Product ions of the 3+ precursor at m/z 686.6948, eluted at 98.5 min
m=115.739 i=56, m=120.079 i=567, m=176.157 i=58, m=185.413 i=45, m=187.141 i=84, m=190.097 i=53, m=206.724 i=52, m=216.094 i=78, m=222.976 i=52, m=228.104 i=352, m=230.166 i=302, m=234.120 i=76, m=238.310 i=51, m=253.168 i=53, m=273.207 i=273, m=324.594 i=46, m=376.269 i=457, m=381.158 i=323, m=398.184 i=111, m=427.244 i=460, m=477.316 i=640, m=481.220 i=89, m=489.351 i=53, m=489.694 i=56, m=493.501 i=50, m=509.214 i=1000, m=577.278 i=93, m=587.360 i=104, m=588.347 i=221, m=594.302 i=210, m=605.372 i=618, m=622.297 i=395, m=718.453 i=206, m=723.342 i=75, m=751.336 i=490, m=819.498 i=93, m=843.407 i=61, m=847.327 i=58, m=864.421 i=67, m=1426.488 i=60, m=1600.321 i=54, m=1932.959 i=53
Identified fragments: y1 +K(tmt) 376.269, y2 +T 477.316, y3 +Q 605.372, y4 +L 718.453, y5 +T 819.498, b1 +(tmt)-C(triox) 381.158, b2 +Q 509.214, b3 +L 622.297, b4 +E 751.336, b5 +I 864.421, y3-H2O 587.360, y3-NH3 588.347, a2 481.220, a3 594.302, a4 723.342, int(NT) 216.094, immonium F 120.079, whole tag 230.166
Best hit: (tmt)-C(triox)QLEINFNTLQTK(tmt)
Chance of being right: 90%
Elemental formula: C83[13C]8H150N20[15N]2O29S | Theoretical neutral mass: 2057.0869 Da | Mass error: -11.8 ppm | Measured neutral mass: 2057.063 Da | Order taken from the database: N6-N8

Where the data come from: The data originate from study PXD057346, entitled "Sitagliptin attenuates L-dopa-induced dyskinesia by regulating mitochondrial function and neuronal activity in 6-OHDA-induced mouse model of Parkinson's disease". The sample was prepared from Mus musculus. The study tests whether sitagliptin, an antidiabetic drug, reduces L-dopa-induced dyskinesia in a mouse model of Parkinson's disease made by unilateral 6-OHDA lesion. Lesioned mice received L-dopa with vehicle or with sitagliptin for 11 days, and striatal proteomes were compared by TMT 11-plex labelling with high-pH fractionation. Conditions of this sample: run type: fraction series; material: striatum; mixed conditions: vehicle + L-dopa and sitagliptin + L-dopa; fraction: fraction 03. Protease for the digest: trypsin. Note that the data were acquired on Orbitrap Exploris 240 with HCD fragmentation.